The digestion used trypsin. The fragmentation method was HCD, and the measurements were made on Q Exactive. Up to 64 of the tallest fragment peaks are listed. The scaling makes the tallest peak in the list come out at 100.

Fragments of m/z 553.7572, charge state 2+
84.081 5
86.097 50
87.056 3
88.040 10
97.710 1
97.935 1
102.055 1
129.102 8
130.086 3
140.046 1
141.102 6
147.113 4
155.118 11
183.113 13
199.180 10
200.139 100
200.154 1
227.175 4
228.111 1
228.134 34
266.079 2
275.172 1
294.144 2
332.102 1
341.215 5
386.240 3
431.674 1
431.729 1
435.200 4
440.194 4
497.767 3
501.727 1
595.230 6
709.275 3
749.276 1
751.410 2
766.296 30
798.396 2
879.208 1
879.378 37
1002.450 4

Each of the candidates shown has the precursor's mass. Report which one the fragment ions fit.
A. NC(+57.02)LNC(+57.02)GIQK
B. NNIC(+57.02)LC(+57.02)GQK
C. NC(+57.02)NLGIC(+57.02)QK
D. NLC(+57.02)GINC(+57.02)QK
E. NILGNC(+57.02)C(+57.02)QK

Which one? E, NILGNC(+57.02)C(+57.02)QK. Matches among the b and y ions: 2 for A, 2 for B, 3 for C, 6 for D and 10 for E.

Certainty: 99%
Interpreted peaks: 200.139 -> a2, 86.097 -> imm(L/I), 879.378 -> y7, 228.134 -> b2, 766.296 -> y6, 199.180 -> internal IL-CO, 129.102 -> y1-H2O, 595.230 -> y4, 84.081 -> imm(K-NH3), 341.215 -> b3, 227.175 -> internal IL, 147.113 -> y1, 435.200 -> y3, 440.194 -> y7(2+), 130.086 -> y1-NH3, 709.275 -> y5, 87.056 -> a1, 332.102 -> internal GNC(+57.02), 749.276 -> y6-NH3, 275.172 -> y2